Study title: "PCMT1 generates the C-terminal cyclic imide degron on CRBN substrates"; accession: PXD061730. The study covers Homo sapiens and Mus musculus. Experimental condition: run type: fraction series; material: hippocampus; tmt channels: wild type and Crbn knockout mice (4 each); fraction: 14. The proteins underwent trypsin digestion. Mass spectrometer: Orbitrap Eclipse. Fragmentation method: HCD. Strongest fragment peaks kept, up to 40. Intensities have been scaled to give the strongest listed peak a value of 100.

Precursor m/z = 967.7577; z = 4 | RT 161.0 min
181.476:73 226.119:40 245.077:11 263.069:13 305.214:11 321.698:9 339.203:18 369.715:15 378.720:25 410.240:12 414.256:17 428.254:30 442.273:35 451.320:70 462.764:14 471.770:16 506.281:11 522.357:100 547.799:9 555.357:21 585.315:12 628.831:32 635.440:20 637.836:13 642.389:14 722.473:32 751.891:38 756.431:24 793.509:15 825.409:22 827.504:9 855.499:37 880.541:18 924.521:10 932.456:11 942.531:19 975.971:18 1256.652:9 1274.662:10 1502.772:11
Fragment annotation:
451.320 → y1 +K[TMTpro]
522.357 → y2 +A
635.440 → y3 +L
722.473 → y4 +S
793.509 → y5 +A
880.541 → y6 +S
442.273 → b1 +[TMTpro]-H
555.357 → b2 +L
642.389 → b3 +S
321.698 → b3^2+
756.431 → b4 +N
378.720 → b4^2+
855.499 → b5 +V
428.254 → b5^2+
942.531 → b6 +S
471.770 → b6^2+
1274.662 → b10
637.836 → b10^2+
1502.772 → b12 +ID
751.891 → b12^2+
825.409 → b13^2+ +M[Oxidation]
932.456 → b15^2+ +VD
975.971 → b16^2+ +S
369.715 → b4-18^2+
924.521 → b6-18
462.764 → b6-18^2+
506.281 → b7-18^2+
585.315 → b9-18^2+
1256.652 → b10-18
628.831 → b10-18^2+
827.504 → a5
226.119 → int. PQ
245.077 → int. DE
263.069 → int. DM[Oxidation]
339.203 → int. PQL
410.240 → int. PQLA
305.214 → intact tag
Putative peptide: [TMTpro]-HLSNVSSTGSIDM[Oxidation]VDSPQLATLADEVSASLAK[TMTpro]
Probability correct: 0.99
PTMs: a TMTpro tag on the N-terminus, oxidation on M13 and a TMTpro tag on K32
Calculated monoisotopic mass: 3867.0069 Da
Matched intensity: 89%
Backbone bonds with an ion: 17 of 31
Neutral mass: 3867.002 Da